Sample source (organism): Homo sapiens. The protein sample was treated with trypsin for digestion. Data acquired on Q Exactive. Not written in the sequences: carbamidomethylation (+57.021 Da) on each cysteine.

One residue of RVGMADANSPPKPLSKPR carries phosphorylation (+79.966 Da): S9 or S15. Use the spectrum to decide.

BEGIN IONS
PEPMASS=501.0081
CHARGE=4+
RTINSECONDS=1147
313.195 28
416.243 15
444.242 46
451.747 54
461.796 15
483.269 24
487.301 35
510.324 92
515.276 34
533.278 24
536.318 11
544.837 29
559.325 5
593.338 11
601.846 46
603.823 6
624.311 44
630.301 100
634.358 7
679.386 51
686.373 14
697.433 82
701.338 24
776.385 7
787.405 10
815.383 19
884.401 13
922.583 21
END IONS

It is on S9, making the peptide RVGMADANS[+79.9663]PPKPLSKPR. y4 at 487.301, y9²⁺ at 510.324 and y6 at 697.433: consistent with S9, not with S15.

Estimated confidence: 0.99
Marked peaks: y4 = 487.30; y6 = 697.43; y8 = 922.58; y8²⁺ = 461.80; y9²⁺ = 510.32; y12²⁺ = 686.37; b3 = 313.20; b4 = 444.24; b5 = 515.28; b6 = 630.30; b7 = 701.34; b8 = 815.38; y10-H3PO4²⁺ = 544.84; y11-H3PO4²⁺ = 601.85; b9-H3PO4 = 884.40; a4 = 416.24